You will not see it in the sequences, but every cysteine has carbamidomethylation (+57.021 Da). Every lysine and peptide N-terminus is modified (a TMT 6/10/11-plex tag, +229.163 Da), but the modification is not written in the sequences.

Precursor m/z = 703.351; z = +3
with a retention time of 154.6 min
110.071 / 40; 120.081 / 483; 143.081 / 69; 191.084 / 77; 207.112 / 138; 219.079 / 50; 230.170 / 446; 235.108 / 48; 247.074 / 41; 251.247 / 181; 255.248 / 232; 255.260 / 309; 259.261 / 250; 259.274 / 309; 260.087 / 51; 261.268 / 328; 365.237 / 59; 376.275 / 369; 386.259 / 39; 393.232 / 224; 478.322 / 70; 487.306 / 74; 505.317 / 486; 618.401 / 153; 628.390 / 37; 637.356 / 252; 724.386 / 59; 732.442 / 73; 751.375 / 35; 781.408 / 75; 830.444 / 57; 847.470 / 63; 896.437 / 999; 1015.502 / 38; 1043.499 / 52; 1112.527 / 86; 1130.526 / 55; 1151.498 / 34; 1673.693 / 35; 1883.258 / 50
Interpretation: YIMSGDFSMDNLEK
Reliability: high, 99%
Mods: only the fixed ones
Bond coverage: 12 of 13
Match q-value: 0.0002
Species: Mytilus galloprovincialis
Precursor neutral mass: 2107.031 Da
Order taken from the database: I2-M3
Fragment matches: 120.081 is imm. F | 191.084 is internal-MS-28 | 207.112 is internal-FS-28 | 219.079 is internal-MS | 230.170 is cleaved tag | 235.108 is internal-FS | 247.074 is internal-MD | 260.087 is internal-SGD | 365.237 is a1 | 376.275 is y1 | 393.232 is b1 | 478.322 is a2 | 487.306 is y2-18 | 505.317 is y2 | 618.401 is y3 | 637.356 is b3 | 724.386 is b4 | 732.442 is y4 | 781.408 is b5 | 830.444 is y5-17 | 847.470 is y5 | 896.437 is b6 | 1015.502 is a7 | 1043.499 is b7 | 1112.527 is b8-18 | 1130.526 is b8

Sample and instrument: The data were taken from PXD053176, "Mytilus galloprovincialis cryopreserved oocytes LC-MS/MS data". The origin of the sample is Mytilus galloprovincialis. Recorded for this sample: material: oocytes; multiplexed conditions: seawater control, DMSO 1.5 M, ethylene glycol 1.5 M, each cryoprotectant with flash freezing or monitored slow freezing; fraction: 5. Protein digestion was performed with trypsin. The mass spectrometer was LTQ Orbitrap Elite.